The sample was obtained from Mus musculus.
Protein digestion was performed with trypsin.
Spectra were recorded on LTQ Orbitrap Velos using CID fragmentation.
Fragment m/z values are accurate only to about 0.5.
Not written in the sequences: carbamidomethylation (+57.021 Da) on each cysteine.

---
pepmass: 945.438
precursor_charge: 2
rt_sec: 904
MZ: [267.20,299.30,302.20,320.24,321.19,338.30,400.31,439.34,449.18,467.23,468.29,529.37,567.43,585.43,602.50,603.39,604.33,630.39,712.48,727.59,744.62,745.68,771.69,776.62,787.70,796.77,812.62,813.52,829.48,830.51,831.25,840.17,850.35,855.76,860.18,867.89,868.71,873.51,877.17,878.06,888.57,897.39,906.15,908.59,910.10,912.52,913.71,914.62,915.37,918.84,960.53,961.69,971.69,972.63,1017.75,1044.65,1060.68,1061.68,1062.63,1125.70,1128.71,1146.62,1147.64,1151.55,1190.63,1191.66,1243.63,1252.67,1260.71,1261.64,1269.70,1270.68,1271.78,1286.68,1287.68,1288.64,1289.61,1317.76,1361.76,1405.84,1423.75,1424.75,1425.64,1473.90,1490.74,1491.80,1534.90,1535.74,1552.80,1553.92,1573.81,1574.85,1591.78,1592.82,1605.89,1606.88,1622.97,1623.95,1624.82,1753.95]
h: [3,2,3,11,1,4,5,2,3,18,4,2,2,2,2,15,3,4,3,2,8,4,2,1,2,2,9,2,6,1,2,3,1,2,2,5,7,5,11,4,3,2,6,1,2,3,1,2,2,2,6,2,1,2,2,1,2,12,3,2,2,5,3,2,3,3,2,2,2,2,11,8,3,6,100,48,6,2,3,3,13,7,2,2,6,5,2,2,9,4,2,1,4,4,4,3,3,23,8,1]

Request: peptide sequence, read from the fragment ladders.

Converting the precursor at m/z 945.438 (2+) to neutral mass gives 1888.861 Da.

y series, read from the C-terminus, starting from water plus a proton (19.018):
y ion 299.30: +280.28 = residues left unassigned
y ion 400.31: +101.01 = T
y ion 529.37: +129.06 = E
y ion 630.39: +101.02 = T
y ion 873.51: +243.12 = possibly D + K/Q, or E + N, or G + W, or R + S
y ion 960.53: +87.02 = S
y ion 1061.68: +101.15 = T
y ion 1190.63: +128.95 = E
y ion 1287.68: +97.05 = P
y ion 1423.75: +136.07 = residues left unassigned
y ion 1552.80: +129.05 = E
y ion 1623.95: +71.15 = A
Step from the final y ion to the whole peptide (MH+): 265.92 = possibly E + H

b series read N-terminus first; origin at a proton (1.007):
b2 267.20: +266.19 = possibly E + H
b3 338.30: +71.10 = A
b4 467.23: +128.93 = E
b ion 603.39: +136.16 = residues left unassigned
b ion 829.48: +226.09 = possibly E + P, or L/I + L/I
b ion 1146.62: +317.14 = possibly M + W
b ion 1361.76: +215.14 = possibly K/Q + S, or N + T
b ion 1490.74: +128.98 = E
b ion 1591.78: +101.04 = T
Whole peptide (MH+, less water) minus the last b ion: 280.08 = residues left unassigned

The complement of y 873.51 lies 129.25 from b 1146.62: E
The complement of y 630.39 lies 113.87 from b 1146.62: N

Combined: (266.19 Da)AE(136.16 Da)PETSENTET(280.28 Da). These steps give only the mass of each gap.

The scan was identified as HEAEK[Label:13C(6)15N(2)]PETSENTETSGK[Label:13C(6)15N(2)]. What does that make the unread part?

The gap of 266.19 is HE, calculated 266.102.
The gap of 136.16 is K[Label:13C(6)15N(2)], calculated 136.109.
The gap of 280.28 is SGK[Label:13C(6)15N(2)], calculated 280.163.
Whole peptide: calculated 1888.862 Da, measured 1888.861.

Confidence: 99%
Fragment assignments: y3 +SGK[Label:13C(6)15N(2)] = 299.30, y4 +T = 400.31, y5 +E = 529.37, y6 +T = 630.39, y8 +EN = 873.51, y9 +S = 960.53, y10 +T = 1061.68, y11 +E = 1190.63, y12 +P = 1287.68, y13 +K[Label:13C(6)15N(2)] = 1423.75, y13++ = 712.48, y14 +E = 1552.80, y15 +A = 1623.95, y15++ = 812.62, y16++ +E = 877.17, b2 +HE = 267.20, b3 +A = 338.30, b4 +E = 467.23, b5 +K[Label:13C(6)15N(2)] = 603.39, b7 +PE = 829.48, b10 +TSE = 1146.62, b12 +NT = 1361.76, b13 +E = 1490.74, b14 +T = 1591.78, y12-H2O = 1269.70, y13-H2O = 1405.84, y14-H2O = 1534.90, y15-H2O = 1605.89, b3-H2O = 320.24, b4-H2O = 449.18, b8-H2O = 912.52, b10-H2O = 1128.71, b14-H2O = 1573.81, a4 = 439.34, b4 M+1 = 468.29, b5 M+1 = 604.33, b7 M+1 = 830.51, b8-H2O M+1 = 913.71, y9 M+1 = 961.69, y10 M+1 = 1062.63, b10 M+1 = 1147.64, y12 M+1 = 1288.64, y13 M+1 = 1424.75, b13 M+1 = 1491.80, y14 M+1 = 1553.92, b14 M+1 = 1592.82, y15 M+1 = 1624.82